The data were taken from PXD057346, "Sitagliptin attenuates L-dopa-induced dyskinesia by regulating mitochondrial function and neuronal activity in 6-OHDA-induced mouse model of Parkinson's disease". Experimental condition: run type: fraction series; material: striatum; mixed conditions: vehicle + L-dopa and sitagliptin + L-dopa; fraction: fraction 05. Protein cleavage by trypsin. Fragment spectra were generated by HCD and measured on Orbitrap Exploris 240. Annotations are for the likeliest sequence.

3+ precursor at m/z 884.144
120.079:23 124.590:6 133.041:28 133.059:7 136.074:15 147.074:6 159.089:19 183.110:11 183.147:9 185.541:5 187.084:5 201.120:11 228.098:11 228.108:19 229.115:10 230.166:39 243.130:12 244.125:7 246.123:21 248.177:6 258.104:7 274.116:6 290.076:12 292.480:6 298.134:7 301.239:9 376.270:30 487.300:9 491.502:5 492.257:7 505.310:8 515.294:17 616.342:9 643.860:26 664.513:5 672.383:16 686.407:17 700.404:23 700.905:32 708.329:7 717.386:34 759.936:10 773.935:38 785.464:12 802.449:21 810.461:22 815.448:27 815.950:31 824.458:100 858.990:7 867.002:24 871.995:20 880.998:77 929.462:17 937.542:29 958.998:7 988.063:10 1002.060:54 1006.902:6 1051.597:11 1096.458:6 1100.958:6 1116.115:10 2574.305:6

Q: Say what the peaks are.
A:
- y2, 147.074
- b3, 515.294
- b4, 616.342
- b5, 717.386
- b7, 929.462
- b8^2, 643.860
- b9^2, 700.404
- b10^2, 773.935
- b11^2, 824.458
- b12^2, 880.998
- b13^2, 937.542
- b14^2, 1002.060
- b15^2, 1051.597
- b16^2, 1116.115
- y15-NH3^2, 958.998
- b11-H2O^2, 815.448
- b11-NH3^2, 815.950
- b12-H2O^2, 871.995
- a1, 301.239
- a3, 487.300
- EV-CO internal, 201.120
- EV internal, 229.115
- IE internal, 243.130
- C[Carbamidomethyl]L-CO internal, 246.123
- C[Carbamidomethyl]L internal, 274.116
- EC[Carbamidomethyl] internal, 290.076
- immonium F, 120.079
- immonium C(cam), 133.041
- cleaved tag, 230.166
- b9^2+i, 700.905

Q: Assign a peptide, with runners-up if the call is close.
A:
- [TMT6plex]-VGETTPDK[TMT6plex]LFTLIEVEC[Carbamidomethyl]LGA: 0.99

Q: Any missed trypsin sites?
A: The count is 1, after K8.

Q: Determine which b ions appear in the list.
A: b3, b4, b5, b7, b8, b9, b10, b11, b12, b13, b14, b15 and b16.

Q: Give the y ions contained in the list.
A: y2.